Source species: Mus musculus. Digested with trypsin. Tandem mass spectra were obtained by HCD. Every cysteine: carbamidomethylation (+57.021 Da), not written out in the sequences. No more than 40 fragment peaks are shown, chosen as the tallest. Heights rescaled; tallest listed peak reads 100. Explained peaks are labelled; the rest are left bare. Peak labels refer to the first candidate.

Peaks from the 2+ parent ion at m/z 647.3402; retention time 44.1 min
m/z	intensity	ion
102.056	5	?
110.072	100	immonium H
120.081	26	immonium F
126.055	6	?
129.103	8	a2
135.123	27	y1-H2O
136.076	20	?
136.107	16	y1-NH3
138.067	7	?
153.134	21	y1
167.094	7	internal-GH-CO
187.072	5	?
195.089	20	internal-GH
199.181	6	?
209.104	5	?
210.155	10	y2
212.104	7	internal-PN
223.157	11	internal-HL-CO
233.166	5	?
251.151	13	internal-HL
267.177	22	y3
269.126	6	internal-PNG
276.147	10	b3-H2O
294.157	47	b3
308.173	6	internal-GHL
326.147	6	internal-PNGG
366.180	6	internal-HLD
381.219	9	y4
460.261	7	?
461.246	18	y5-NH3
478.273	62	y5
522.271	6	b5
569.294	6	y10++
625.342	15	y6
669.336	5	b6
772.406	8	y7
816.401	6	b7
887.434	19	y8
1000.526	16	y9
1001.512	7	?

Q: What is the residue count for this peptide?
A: Its length is 12 residues.

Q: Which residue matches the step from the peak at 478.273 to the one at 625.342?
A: Spacing 147.069 -> phenylalanine (F), residue mass 147.068.

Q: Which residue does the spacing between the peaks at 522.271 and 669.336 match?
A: Difference 147.065, in line with phenylalanine (F) (residue mass 147.068).

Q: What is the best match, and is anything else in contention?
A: VGHLDFFPNGGK(+6.02), probability 99%

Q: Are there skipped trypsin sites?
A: No site was missed.

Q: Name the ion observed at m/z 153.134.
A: At m/z 153.134: y1, corresponding to the last residue (K), charge 1+.